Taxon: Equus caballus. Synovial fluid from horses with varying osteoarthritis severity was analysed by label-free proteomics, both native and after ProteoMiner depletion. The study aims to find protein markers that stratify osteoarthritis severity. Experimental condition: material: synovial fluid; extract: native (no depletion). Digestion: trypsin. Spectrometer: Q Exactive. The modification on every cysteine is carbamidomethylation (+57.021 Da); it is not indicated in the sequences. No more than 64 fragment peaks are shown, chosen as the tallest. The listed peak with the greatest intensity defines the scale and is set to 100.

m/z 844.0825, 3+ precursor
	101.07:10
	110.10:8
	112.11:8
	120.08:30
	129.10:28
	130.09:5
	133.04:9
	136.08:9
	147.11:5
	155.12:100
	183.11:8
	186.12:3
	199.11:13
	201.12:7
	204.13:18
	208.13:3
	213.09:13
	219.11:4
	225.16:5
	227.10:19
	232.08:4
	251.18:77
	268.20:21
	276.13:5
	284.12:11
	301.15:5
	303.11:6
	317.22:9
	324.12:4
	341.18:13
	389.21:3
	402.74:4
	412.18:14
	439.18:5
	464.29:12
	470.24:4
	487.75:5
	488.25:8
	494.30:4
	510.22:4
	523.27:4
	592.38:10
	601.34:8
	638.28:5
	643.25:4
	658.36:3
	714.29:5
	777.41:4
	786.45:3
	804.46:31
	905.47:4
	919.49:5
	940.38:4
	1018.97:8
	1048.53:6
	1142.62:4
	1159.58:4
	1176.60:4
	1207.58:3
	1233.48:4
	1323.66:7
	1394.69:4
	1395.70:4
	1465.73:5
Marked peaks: 147.11 = y1 +K, 204.13 = y2 +G, 317.22 = y3 +L, 464.29 = y4 +F, 592.38 = y5 +K, 804.46 = y7 +PD, 402.74 = y7^2, 919.49 = y8 +D, 1048.53 = y9 +E, 1176.60 = y10 +Q, 1323.66 = y11 +F, 1394.69 = y12 +A, 1465.73 = y13 +A, 1018.97 = y18^2, 268.20 = b2 +[+26.0157]-LK, 494.30 = b4 +PE, 777.41 = b7 +PDA, 389.21 = b7^2, 905.47 = b8 +Q, 1207.58 = b11 +CAA, 129.10 = y1-H2O, 130.09 = y1-NH3, 186.12 = y2-H2O, 786.45 = y7-H2O, 1159.58 = y10-NH3, 251.18 = b2-NH3, 112.11 = a1, 199.11 = internal PE-CO, 213.09 = internal PD, 219.11 = internal AF, 227.10 = internal PE, 232.08 = internal CA, 276.13 = internal FQ, 284.12 = internal PDA, 303.11 = internal CAA, 341.18 = internal PDK, 412.18 = internal PDAQ, 439.18 = internal PEPD, 488.25 = internal PDKF, 510.22 = internal PEPDA, 601.34 = internal PDKFL, 638.28 = internal PEPDAQ, 643.25 = internal PDAQCA, 658.36 = internal PDKFLG, 101.07 = immonium Q, 120.08 = immonium F, 133.04 = immonium C(cam), 1395.70 = y12 iso1
Hits:
1. [+26.0157]-LKPEPDAQCAAFQEDPDKFLGK	fairly confident
Monoisotopic mass: 2529.2210 Da
Precursor mass error: +1.9 ppm
Share of listed intensity explained: 74%
Bonds covered: 16 of 21
Residues the ladder does not order: L1-K2, P3-E4, P5-A7, P16-D17